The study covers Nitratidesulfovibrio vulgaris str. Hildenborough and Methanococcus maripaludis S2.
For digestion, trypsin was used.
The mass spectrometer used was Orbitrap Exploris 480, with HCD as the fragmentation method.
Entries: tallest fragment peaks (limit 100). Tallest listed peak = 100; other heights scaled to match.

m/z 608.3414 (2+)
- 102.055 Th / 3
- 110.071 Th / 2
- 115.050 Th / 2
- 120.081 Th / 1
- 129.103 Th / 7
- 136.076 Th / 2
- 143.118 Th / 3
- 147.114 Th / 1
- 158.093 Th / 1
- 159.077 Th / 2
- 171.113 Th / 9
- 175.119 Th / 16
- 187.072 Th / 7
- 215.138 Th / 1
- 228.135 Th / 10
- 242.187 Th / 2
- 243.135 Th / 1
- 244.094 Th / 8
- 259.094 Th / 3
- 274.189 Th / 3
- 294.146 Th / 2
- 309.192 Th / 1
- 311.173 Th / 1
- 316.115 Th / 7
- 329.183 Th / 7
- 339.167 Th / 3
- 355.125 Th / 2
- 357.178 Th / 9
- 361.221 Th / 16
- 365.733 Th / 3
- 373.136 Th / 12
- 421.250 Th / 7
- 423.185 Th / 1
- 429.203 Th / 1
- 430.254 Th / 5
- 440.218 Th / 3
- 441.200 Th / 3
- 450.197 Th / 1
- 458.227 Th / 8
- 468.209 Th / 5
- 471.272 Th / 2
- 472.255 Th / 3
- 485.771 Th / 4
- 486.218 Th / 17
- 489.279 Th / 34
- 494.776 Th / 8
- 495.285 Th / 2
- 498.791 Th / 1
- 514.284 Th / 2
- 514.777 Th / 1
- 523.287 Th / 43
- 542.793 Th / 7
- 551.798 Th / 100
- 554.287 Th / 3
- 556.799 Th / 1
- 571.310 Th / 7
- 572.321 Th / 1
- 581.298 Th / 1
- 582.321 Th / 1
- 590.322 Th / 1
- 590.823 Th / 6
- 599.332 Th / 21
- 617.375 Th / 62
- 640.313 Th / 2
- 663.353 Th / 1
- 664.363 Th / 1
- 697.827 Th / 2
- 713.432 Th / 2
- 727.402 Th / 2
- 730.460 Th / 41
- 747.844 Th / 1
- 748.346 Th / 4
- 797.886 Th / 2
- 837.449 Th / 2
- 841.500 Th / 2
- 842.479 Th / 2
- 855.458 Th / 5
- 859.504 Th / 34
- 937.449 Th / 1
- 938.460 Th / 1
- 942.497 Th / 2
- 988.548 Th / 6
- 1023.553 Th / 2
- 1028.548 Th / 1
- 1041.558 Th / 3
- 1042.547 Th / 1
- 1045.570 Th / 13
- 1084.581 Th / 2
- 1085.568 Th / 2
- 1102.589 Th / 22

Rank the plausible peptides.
{"LGGEEIKQSVR": "99%"}

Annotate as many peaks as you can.
102.055	Imm-E
115.050	internal-GG
143.118	a2
158.093	y1-NH3
159.077	internal-GE-CO
171.113	b2
175.119	y1
187.072	internal-GE
215.138	internal-EI-CO
228.135	b3
242.187	internal-IK
243.135	internal-EI
244.094	internal-GGE
259.094	internal-EE
274.189	y2
309.192	y5++
316.115	internal-GEE
329.183	a4
339.167	b4-H2O
357.178	b4
361.221	y3
365.733	y6++
373.136	internal-GGEE
421.250	y7-H2O++
430.254	y7++
458.227	a5
468.209	b5-H2O
471.272	y4-H2O
472.255	y4-NH3
485.771	y8-H2O++
486.218	b5
489.279	y4
494.776	y8++
514.284	y9-H2O++
514.777	y9-NH3++
523.287	y9++
542.793	y10-H2O++
551.798	y10++
581.298	b6-H2O
599.332	prec-H2O++
617.375	y5
713.432	y6-NH3
727.402	b7
730.460	y6
837.449	b8-H2O
842.479	y7-NH3
855.458	b8
859.504	y7
942.497	b9
988.548	y8
1023.553	b10-H2O
1028.548	y9-NH3
1041.558	b10
1045.570	y9
1084.581	y10-H2O
1085.568	y10-NH3
1102.589	y10

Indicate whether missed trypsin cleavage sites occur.
No cut occurred after K7, so the count is 1.

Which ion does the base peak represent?
The m/z 551.798 peak is y10++, meaning the last 10 residues (GGEEIKQSVR), charge 2+.

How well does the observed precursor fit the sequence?
m/z (calc) = 608.3382; error = +5.2 ppm.